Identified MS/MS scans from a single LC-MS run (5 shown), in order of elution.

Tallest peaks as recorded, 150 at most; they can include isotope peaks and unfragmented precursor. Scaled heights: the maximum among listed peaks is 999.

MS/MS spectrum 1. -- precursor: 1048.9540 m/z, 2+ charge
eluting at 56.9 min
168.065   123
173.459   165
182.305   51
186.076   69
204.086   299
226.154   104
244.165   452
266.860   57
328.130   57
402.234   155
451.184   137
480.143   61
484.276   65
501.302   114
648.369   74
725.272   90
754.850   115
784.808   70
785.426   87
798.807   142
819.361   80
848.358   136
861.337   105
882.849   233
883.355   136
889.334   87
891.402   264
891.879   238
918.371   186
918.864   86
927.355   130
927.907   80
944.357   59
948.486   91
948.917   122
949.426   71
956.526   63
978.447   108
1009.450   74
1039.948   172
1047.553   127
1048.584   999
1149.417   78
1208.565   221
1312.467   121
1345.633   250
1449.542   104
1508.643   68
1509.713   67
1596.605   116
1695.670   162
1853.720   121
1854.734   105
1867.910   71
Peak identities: y2 at 244.165; y4 at 402.234; y5 at 501.302; y6 at 648.369; y7 at 785.426; y8 at 948.486; y10 at 1208.565; y11 at 1345.633; y12^2+ at 754.850; y13^2+ at 819.361; y15^2+ at 891.402; y16^2+ at 948.917; b8 at 889.334; b10 at 1149.417; b11 at 1312.467; b12 at 1449.542; b12^2+ at 725.272; b13 at 1596.605; b13^2+ at 798.807; b14 at 1695.670; b14^2+ at 848.358; b16 at 1853.720; b16^2+ at 927.355; y2-18 at 226.154; y5-17 at 484.276; b15-18^2+ at 882.849; b16-18^2+ at 918.371; a8 at 861.337; p-18^2+ at 1039.948; b15-18^2+ 13C at 883.355; b16-18^2+ 13C at 918.864; y16^2+ 13C at 949.426; b16 13C at 1854.734
Matches: {"AEDSGEYHC[+58.0055]VYHFVSAPK": 0.90}

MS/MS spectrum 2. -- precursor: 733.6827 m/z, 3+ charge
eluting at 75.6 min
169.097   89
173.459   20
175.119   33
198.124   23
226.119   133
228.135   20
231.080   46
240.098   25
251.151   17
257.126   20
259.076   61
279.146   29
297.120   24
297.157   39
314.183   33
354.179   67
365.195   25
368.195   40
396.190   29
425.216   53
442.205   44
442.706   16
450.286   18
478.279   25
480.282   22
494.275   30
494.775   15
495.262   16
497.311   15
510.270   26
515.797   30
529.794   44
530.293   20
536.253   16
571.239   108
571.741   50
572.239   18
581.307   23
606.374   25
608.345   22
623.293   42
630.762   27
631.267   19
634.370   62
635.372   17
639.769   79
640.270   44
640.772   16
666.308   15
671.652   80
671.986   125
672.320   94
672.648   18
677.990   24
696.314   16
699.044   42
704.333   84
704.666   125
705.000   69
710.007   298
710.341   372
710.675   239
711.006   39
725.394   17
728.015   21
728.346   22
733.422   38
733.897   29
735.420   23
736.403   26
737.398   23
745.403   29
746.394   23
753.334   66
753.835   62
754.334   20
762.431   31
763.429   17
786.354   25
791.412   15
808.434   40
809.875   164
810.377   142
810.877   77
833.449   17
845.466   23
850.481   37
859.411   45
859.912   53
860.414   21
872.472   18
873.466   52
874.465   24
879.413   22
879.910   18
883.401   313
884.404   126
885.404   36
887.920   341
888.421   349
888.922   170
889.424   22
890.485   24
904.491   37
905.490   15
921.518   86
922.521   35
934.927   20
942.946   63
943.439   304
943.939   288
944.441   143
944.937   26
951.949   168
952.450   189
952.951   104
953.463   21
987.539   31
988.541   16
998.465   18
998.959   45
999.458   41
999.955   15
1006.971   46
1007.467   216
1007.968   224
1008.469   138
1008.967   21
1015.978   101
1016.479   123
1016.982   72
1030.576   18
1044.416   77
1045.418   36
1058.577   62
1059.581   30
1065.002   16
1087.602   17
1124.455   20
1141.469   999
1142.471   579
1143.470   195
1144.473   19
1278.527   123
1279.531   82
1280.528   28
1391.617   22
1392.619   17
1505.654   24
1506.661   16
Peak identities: y1 at 175.119; y4 at 536.253; y6 at 786.354; y7 at 883.401; y7^2+ at 442.205; y8 at 1044.416; y9 at 1141.469; y9^2+ at 571.239; y10 at 1278.527; y10^2+ at 639.769; y11 at 1391.617; y11^2+ at 696.314; y12 at 1505.654; y12^2+ at 753.334; y13^2+ at 809.875; y14^2+ at 859.411; y15^2+ at 887.920; y16^2+ at 951.949; y17^2+ at 1015.978; y18^3+ at 710.007; b2 at 169.097; b3 at 297.157; b4 at 425.216; b6 at 581.307; b8 at 808.434; b9 at 921.518; b10 at 1058.577; b10^2+ at 529.794; y10-18^2+ at 630.762; y15-17^2+ at 879.413; y16-18^2+ at 942.946; y16-17^2+ at 943.439; y17-18^2+ at 1006.971; y17-17^2+ at 1007.467; b3-18 at 279.146; b8-17 at 791.412; b9-17 at 904.491; a10 at 1030.576; p-17^3+ at 728.015; int PQ-28 at 198.124; int PQ at 226.119; int LN at 228.135; int PC[+58.0055]-28 at 231.080; int LH at 251.151; int QQ at 257.126; int PC[+58.0055] at 259.076; int PQQ at 354.179; int NLH at 365.195; int LNLH at 478.279; int PQQGV at 510.270; y7^2+ 13C at 442.706; b10^2+ 13C at 530.293; y9^2+ 13C at 571.741; y9^2+ 13C2 at 572.239; y10-18^2+ 13C at 631.267; y10^2+ 13C at 640.270; y10^2+ 13C2 at 640.772; y18^3+ 13C at 710.341; y18^3+ 13C2 at 710.675; y18^3+ 13C3 at 711.006; p-17^3+ 13C at 728.346; y12^2+ 13C at 753.835; y12^2+ 13C2 at 754.334; y13^2+ 13C at 810.377; y13^2+ 13C2 at 810.877; y14^2+ 13C at 859.912; y14^2+ 13C2 at 860.414; y15-17^2+ 13C at 879.910; y7 13C at 884.404; y7 13C2 at 885.404; y15^2+ 13C at 888.421; y15^2+ 13C2 at 888.922; y15^2+ 13C3 at 889.424; b9-17 13C at 905.490; b9 13C at 922.521; y16-17^2+ 13C at 943.939; y16-17^2+ 13C2 at 944.441; y16-17^2+ 13C3 at 944.937; y16^2+ 13C at 952.450; y16^2+ 13C2 at 952.951; y16^2+ 13C3 at 953.463; y17-17^2+ 13C at 1007.968; y17-17^2+ 13C2 at 1008.469; y17-17^2+ 13C3 at 1008.967; y17^2+ 13C at 1016.479; y17^2+ 13C2 at 1016.982; y8 13C at 1045.418; b10 13C at 1059.581; y9 13C at 1142.471; y9 13C2 at 1143.470; y9 13C3 at 1144.473; y10 13C at 1279.531; y10 13C2 at 1280.528; y11 13C at 1392.619; y12 13C at 1506.661
Matches: {"APQQGVLNLHPC[+58.0055]PYSSLC[+58.0055]R": 0.90}

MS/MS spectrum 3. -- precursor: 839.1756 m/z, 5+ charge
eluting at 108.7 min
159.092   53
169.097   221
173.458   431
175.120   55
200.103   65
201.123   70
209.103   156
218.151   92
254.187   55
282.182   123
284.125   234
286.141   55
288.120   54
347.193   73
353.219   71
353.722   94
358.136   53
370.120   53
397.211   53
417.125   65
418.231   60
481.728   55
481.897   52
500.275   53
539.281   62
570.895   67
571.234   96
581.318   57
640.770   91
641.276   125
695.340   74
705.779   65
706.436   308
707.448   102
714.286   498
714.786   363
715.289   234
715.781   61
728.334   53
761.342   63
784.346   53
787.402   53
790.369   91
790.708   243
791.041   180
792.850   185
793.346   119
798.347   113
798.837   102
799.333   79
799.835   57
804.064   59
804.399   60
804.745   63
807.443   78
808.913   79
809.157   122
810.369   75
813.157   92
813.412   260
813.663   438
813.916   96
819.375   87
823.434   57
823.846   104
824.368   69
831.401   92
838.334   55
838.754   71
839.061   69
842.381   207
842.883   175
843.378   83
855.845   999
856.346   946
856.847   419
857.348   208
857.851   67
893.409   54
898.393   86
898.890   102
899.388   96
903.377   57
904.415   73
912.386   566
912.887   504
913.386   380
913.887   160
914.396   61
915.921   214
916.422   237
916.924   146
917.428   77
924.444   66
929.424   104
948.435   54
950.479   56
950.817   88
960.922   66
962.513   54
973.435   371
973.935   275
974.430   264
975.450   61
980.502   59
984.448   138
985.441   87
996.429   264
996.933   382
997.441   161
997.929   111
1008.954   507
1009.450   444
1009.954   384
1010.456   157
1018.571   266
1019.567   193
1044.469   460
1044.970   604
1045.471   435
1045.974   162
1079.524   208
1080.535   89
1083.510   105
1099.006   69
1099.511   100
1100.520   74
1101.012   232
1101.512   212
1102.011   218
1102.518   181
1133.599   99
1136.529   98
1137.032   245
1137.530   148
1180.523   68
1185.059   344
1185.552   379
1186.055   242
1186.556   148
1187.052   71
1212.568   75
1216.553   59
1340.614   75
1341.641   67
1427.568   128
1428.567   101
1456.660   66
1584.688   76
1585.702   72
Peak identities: y2 at 218.151; y3 at 347.193; y4 at 418.231; y6 at 695.340; y7 at 823.434; y8 at 984.448; y9 at 1083.510; y10 at 1212.568; y11 at 1340.614; y12^2+ at 728.334; y13 at 1584.688; y13^2+ at 792.850; y14^2+ at 842.381; y15^2+ at 915.921; y16^2+ at 973.435; y17^2+ at 1008.954; y18^2+ at 1044.469; y19^2+ at 1101.012; y20^2+ at 1136.529; y21^2+ at 1185.059; y21^3+ at 790.369; y26^2+ at 1456.660; b2 at 209.103; b3 at 370.120; b7 at 798.347; b11^2+ at 640.770; b12 at 1427.568; b12^2+ at 714.286; b15^2+ at 855.845; b15^3+ at 570.895; b16^2+ at 912.386; b17^2+ at 960.922; b18^2+ at 996.429; y2-17 at 201.123; y13-17^2+ at 784.346; b16-18^2+ at 903.377; int PA at 169.097; int LPA at 282.182; int PAD at 284.125; int PAIA at 353.219; int PADL at 397.211; int PAIAAD at 539.281; b15^3+ 13C at 571.234; b11^2+ 13C at 641.276; b12^2+ 13C at 714.786; b12^2+ 13C2 at 715.289; b12^2+ 13C3 at 715.781; y21^3+ 13C at 790.708; y21^3+ 13C2 at 791.041; y13^2+ 13C at 793.346; y14^2+ 13C at 842.883; y14^2+ 13C2 at 843.378; b15^2+ 13C at 856.346; b15^2+ 13C2 at 856.847; b15^2+ 13C3 at 857.348; b16^2+ 13C at 912.887; b16^2+ 13C2 at 913.386; b16^2+ 13C3 at 913.887; y15^2+ 13C at 916.422; y15^2+ 13C2 at 916.924; y15^2+ 13C3 at 917.428; y16^2+ 13C at 973.935; y16^2+ 13C2 at 974.430; y8 13C at 985.441; b18^2+ 13C at 996.933; b18^2+ 13C2 at 997.441; b18^2+ 13C3 at 997.929; y17^2+ 13C at 1009.450; y17^2+ 13C2 at 1009.954; y17^2+ 13C3 at 1010.456; y18^2+ 13C at 1044.970; y18^2+ 13C2 at 1045.471; y18^2+ 13C3 at 1045.974; y19^2+ 13C at 1101.512; y19^2+ 13C2 at 1102.011; y19^2+ 13C3 at 1102.518; y20^2+ 13C at 1137.032; y20^2+ 13C2 at 1137.530; y21^2+ 13C at 1185.552; y21^2+ 13C2 at 1186.055; y21^2+ 13C3 at 1186.556; b12 13C at 1428.567; y13 13C at 1585.702
Matches: {"AHC[+58.0055]LSEVEHDTM[+15.9949]PADLPAIAADFVEDQEVC[+58.0055]KNYAEAK": 0.90}

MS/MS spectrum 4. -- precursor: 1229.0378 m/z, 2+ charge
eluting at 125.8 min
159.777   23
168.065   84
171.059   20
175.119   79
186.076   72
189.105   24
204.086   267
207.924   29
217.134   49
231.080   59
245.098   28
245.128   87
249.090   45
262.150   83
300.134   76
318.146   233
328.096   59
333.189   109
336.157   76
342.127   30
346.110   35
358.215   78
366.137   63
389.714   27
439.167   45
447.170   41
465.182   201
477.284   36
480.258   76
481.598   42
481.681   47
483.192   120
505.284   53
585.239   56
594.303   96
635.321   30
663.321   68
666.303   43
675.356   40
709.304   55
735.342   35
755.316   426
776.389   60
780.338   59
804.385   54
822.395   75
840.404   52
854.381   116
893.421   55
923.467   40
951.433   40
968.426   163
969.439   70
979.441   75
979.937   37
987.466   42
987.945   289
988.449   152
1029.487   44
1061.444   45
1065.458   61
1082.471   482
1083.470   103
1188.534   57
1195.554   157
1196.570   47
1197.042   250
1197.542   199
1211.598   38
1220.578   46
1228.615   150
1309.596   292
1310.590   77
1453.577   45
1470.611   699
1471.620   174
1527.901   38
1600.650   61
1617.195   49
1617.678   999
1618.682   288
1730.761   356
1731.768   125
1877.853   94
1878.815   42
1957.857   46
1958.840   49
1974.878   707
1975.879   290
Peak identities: y1 at 175.119; y2 at 262.150; y3 at 333.189; y4 at 480.258; y5 at 594.303; y6 at 755.316; y7 at 854.381; y8 at 968.426; y9 at 1082.471; y10 at 1195.554; y11 at 1309.596; y12 at 1470.611; y13 at 1617.678; y14 at 1730.761; y15 at 1877.853; y16 at 1974.878; y16^2+ at 987.945; b3 at 336.157; b4 at 483.192; b7 at 840.404; b8 at 987.466; y2-17 at 245.128; y12-17 at 1453.577; y13-17 at 1600.650; y16-17 at 1957.857; y16-17^2+ at 979.441; b3-18 at 318.146; b4-18 at 465.182; b6-64 at 663.321; b6-18 at 709.304; b7-64 at 776.389; b7-18 at 822.395; b8-64 at 923.467; p-64^2+ at 1197.042; int TM[+15.9949]-18 at 231.080; int M[+15.9949]P at 245.098; int TM[+15.9949] at 249.090; int PFL at 358.215; int PFLF at 505.284; int PFLFC[+58.0055] at 666.303; int PFLFC[+58.0055]N at 780.338; y8 13C at 969.439; y16-17^2+ 13C at 979.937; y16^2+ 13C at 988.449; y9 13C at 1083.470; y10 13C at 1196.570; p-64^2+ 13C at 1197.542; y11 13C at 1310.590; y12 13C at 1471.620; y13 13C at 1618.682; y14 13C at 1731.768; y16-17 13C at 1958.840; y16 13C at 1975.879
Matches: {"FSTM[+15.9949]PFLFC[+58.0055]NINNVC[+58.0055]NFASR": 0.90}

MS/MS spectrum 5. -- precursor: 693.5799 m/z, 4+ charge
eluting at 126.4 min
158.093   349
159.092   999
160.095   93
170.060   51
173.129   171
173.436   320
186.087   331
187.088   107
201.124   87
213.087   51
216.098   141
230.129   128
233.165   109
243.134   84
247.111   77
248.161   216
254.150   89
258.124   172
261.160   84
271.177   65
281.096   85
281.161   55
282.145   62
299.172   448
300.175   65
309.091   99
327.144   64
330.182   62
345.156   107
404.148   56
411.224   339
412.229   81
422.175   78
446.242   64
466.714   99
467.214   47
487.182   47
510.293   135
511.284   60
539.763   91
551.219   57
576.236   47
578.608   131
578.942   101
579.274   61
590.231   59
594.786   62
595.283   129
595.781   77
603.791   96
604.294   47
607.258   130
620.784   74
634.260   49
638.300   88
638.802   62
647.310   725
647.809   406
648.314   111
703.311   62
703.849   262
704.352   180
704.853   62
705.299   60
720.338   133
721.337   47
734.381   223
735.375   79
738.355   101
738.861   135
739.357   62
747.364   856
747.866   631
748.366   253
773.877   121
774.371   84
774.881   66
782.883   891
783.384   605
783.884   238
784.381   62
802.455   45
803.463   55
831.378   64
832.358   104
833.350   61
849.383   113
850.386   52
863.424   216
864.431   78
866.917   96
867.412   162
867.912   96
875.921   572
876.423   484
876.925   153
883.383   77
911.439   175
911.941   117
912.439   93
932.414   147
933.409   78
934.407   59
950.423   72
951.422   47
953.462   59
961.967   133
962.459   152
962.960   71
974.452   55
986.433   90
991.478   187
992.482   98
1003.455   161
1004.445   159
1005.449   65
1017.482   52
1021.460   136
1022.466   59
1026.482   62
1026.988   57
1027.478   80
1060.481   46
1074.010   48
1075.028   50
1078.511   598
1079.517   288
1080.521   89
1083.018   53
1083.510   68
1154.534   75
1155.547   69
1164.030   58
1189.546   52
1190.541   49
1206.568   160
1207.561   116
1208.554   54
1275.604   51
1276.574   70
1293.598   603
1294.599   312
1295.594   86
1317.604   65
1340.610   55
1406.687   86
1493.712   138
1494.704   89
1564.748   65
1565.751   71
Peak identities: y2 at 248.161; y3 at 411.224; y4 at 510.293; y6 at 734.381; y7 at 863.424; y8 at 991.478; y9 at 1078.511; y9^2+ at 539.763; y10 at 1206.568; y10^2+ at 603.791; y11 at 1293.598; y11^2+ at 647.310; y12 at 1406.687; y12^2+ at 703.849; y13 at 1493.712; y13^2+ at 747.364; y14 at 1564.748; y14^2+ at 782.883; y15^2+ at 875.921; y16^2+ at 911.439; y17^2+ at 961.967; y18^2+ at 1026.482; y19^2+ at 1083.018; b2 at 186.087; b3 at 299.172; b4 at 446.242; b5 at 607.258; b6 at 720.338; b7 at 849.383; b8 at 950.423; b9 at 1021.460; b14 at 1565.751; y8-17 at 974.452; y10-18^2+ at 594.786; y10-17^2+ at 595.283; y11-18 at 1275.604; y11-17 at 1276.574; y11-18^2+ at 638.300; y13-18^2+ at 738.355; y13-17^2+ at 738.861; y14-18^2+ at 773.877; y15-18^2+ at 866.917; y15-17^2+ at 867.412; y17-17^2+ at 953.462; y18-18^2+ at 1017.482; y19-18^2+ at 1074.010; y20-18^2+ at 1154.534; b3-18 at 281.161; b3-17 at 282.145; b5-17 at 590.231; b6-17 at 703.311; b7-18 at 831.378; b7-17 at 832.358; b8-18 at 932.414; b9-18 at 1003.455; b9-17 at 1004.445; b10-18 at 1189.546; a2 at 158.093; a3 at 271.177; int SI-28 at 173.129; int SI at 201.124; int SQ at 216.098; int AW-28 at 230.129; int LF-28 at 233.165; int LE at 243.134; int AW at 258.124; int LF at 261.160; int FC[+58.0055]-28 at 281.096; int FC[+58.0055] at 309.091; int WAS-18 at 327.144; int WAS at 345.156; int C[+58.0055]LE at 404.148; int LFC[+58.0055] at 422.175; int FC[+58.0055]LE at 551.219; imm. W at 159.092; imm. W 13C at 160.095; b2 13C at 187.088; b3 13C at 300.175; y3 13C at 412.229; y10-17^2+ 13C at 595.781; y10^2+ 13C at 604.294; y11-18^2+ 13C at 638.802; y11^2+ 13C at 647.809; y11^2+ 13C2 at 648.314; y12^2+ 13C at 704.352; y12^2+ 13C2 at 704.853; b6 13C at 721.337; y6 13C at 735.375; y13-17^2+ 13C at 739.357; y13^2+ 13C at 747.866; y13^2+ 13C2 at 748.366; y14-18^2+ 13C at 774.371; y14-18^2+ 13C2 at 774.881; y14^2+ 13C at 783.384; y14^2+ 13C2 at 783.884; y14^2+ 13C3 at 784.381; b7-17 13C at 833.350; b7 13C at 850.386; y7 13C at 864.431; y15-17^2+ 13C at 867.912; y15^2+ 13C at 876.423; y15^2+ 13C2 at 876.925; y16^2+ 13C at 911.941; y16^2+ 13C2 at 912.439; b8-18 13C at 933.409; b8-18 13C2 at 934.407; b8 13C at 951.422; y17^2+ 13C at 962.459; y17^2+ 13C2 at 962.960; y8 13C at 992.482; b9-17 13C at 1005.449; b9 13C at 1022.466; y18^2+ 13C at 1026.988; y18^2+ 13C2 at 1027.478; y9 13C at 1079.517; y9 13C2 at 1080.521; y19^2+ 13C at 1083.510; b10-18 13C at 1190.541; y10 13C at 1207.561; y10 13C2 at 1208.554; y11 13C at 1294.599; y11 13C2 at 1295.594; y13 13C at 1494.704
Matches: {"NALFC[+58.0055]LETAWASISQSQESHVYTK": 0.90}

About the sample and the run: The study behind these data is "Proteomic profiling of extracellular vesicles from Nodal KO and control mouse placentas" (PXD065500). The biological source of the sample is Mus musculus. Recorded for this sample: material: placental extracellular vesicles; time: embryonic day 10.5; extract: size exclusion chromatography EVs, gel band. enzyme=trypsin. Spectra from Orbitrap Fusion.